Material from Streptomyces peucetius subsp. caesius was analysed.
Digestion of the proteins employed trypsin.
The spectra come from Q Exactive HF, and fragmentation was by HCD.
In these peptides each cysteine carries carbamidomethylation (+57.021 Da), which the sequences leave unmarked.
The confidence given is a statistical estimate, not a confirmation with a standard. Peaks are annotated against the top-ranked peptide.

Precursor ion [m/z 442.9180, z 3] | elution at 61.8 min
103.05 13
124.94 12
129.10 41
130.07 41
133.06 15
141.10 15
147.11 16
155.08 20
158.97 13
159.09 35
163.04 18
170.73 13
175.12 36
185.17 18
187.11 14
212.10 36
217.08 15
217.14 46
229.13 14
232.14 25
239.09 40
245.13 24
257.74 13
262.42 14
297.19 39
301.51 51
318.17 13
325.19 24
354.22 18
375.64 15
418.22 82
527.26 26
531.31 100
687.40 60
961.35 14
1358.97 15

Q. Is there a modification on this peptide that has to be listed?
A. No, there is none to report.

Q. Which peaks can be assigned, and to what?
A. y1 +R at 175.12, y2 +G at 232.14, y3 +W at 418.22, y4 +L at 531.31, y6 +GV at 687.40, b2 +ML at 245.13, b6 at 527.26, a2 at 217.14, int PG at 155.08, int PGG at 212.10, int PGGI at 325.19, imm W at 159.09

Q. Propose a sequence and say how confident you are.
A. MLAPGGIGVLWGR
Confidence in the match: 99%

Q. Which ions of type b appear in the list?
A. b2 and b6.

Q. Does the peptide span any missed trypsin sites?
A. Zero.

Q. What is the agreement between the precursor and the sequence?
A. The calculated m/z is 442.9165, so the error is +3.3 ppm.

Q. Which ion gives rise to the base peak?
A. You are looking at y4 at m/z 531.31, which corresponds to the last 4 residues (LWGR), charge 1+.